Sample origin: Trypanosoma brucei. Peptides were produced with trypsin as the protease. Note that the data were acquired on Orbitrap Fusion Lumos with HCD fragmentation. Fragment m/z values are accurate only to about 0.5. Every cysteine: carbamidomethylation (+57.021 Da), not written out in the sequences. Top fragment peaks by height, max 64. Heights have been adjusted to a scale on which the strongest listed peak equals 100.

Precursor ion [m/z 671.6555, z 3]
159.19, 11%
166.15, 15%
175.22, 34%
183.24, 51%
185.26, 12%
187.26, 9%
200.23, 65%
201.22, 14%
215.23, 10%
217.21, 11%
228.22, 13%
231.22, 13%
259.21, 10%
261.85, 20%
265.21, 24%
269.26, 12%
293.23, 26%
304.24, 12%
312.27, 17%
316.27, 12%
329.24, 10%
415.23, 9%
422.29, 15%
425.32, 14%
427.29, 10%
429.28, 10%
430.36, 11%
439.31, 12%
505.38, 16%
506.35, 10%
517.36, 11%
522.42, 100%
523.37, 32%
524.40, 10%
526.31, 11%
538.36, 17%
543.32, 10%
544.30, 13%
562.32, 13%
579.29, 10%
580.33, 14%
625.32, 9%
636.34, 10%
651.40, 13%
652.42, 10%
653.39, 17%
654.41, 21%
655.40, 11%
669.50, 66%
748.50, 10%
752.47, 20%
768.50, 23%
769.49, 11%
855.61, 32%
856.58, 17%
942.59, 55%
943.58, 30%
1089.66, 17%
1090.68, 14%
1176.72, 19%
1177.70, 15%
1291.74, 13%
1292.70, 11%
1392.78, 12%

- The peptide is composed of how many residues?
  It has 17 residues.

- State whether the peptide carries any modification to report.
  None.

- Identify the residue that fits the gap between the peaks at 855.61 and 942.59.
  The residue mass of serine (S) is 87.03, which matches the gap of 86.98.

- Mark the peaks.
  y1 = 175.22 | y2 = 312.27 | y3 = 425.32 | y4 = 522.42 | y4^2 = 261.85 | y5 = 669.50 | y6 = 768.50 | y7 = 855.61 | y8 = 942.59 | y9 = 1089.66 | y10 = 1176.72 | y11 = 1291.74 | y12 = 1392.78 | b2 = 200.23 | y4-17 = 505.38 | y13-18^2 = 752.47 | b2-17 = 183.24 | y4 M+1 = 523.37 | y6 M+1 = 769.49 | y7 M+1 = 856.58 | y8 M+1 = 943.58 | y9 M+1 = 1090.68 | y10 M+1 = 1177.70 | y11 M+1 = 1292.70

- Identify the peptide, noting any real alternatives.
  AQYEETDSFSSVFPLHR, 99%

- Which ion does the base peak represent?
  m/z: 522.42 | Ion: y4 | Description: the last 4 residues (PLHR), charge 1+